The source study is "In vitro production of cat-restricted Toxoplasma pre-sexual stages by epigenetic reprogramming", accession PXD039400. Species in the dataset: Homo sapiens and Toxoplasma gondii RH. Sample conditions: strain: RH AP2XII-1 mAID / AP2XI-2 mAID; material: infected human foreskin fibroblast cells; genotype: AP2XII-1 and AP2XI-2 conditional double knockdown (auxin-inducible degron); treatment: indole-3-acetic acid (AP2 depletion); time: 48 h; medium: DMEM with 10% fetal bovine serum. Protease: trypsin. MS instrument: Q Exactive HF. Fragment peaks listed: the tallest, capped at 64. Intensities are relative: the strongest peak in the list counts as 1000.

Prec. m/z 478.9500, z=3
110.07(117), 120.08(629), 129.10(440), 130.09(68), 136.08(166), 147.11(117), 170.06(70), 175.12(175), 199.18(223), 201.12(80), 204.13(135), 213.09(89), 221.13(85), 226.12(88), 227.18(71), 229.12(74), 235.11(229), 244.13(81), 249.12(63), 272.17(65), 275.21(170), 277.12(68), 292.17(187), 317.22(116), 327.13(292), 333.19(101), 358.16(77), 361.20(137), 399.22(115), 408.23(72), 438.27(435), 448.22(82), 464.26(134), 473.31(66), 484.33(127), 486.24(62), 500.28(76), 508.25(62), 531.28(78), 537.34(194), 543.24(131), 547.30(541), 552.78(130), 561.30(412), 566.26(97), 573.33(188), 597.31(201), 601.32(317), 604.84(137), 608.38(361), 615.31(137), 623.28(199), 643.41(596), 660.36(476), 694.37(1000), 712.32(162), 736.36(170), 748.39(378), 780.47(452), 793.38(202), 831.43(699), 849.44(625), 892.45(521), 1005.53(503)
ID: ILLDEAHGLGVLGK 0.99
PTMs: none | Calculated monoisotopic mass: 1433.8242 Da | Precursor mass error: +2.8 ppm | Protein: serine C-palmitoyltransferase (BN1205_084390, B9PTE5) | Position in protein: 363-376 | Order taken from the database: L3-A6, G10-V11
Fragment ions:
Imm-H 110.07
y1-H2O 129.10
y1-NH3 130.09
y1 147.11
a2 199.18
y2 204.13
b2 227.18
y3 317.22
internal LDE 358.16
y5 473.31
y12^2 604.84
y7 643.41
y8 780.47
b8 849.44